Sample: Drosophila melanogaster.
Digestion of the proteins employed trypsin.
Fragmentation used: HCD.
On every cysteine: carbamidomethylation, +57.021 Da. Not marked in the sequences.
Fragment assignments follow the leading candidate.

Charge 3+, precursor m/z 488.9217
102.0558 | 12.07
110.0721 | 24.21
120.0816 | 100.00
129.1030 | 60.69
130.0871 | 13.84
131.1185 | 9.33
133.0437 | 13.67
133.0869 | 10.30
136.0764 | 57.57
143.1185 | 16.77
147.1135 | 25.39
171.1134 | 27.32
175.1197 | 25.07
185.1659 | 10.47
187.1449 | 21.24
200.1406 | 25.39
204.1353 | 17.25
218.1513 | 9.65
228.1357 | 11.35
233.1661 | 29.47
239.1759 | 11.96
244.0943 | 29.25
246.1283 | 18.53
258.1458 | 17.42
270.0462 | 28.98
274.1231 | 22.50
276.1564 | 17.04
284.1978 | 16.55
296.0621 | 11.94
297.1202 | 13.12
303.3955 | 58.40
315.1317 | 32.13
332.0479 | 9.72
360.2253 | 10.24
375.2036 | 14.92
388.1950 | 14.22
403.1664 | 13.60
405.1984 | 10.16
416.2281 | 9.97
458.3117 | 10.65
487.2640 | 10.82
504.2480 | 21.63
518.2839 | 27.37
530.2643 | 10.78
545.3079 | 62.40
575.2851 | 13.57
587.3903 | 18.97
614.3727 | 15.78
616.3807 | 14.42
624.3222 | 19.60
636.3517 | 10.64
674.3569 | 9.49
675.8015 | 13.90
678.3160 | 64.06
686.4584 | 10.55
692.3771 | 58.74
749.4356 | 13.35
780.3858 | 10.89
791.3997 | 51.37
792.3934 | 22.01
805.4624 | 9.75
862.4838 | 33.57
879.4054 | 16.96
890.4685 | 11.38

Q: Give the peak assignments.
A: [(147.1135, "y1"), (276.1564, "y2"), (405.1984, "y3"), (518.2839, "y4"), (678.3160, "y5"), (791.3997, "y6"), (890.4685, "y7"), (375.2036, "b3"), (504.2480, "b4"), (575.2851, "b5"), (674.3569, "b6"), (129.1030, "y1-H2O"), (130.0871, "y1-NH3"), (258.1458, "y2-H2O"), (233.1661, "a2"), (284.1978, "AVL internal"), (297.1202, "NEA-H2O internal"), (315.1317, "NEA internal"), (403.1664, "CLE internal"), (102.0558, "imm(E)"), (120.0816, "imm(F)"), (133.0437, "imm(C(cam))")]

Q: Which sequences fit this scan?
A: FINEAVLCLEEK
ID confidence: 99%
Alternatives: none close

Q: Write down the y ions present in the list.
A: y1, y2, y3, y4, y5, y6 and y7.

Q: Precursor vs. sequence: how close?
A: Against the calculated m/z of 488.9183, the error is +7.0 ppm.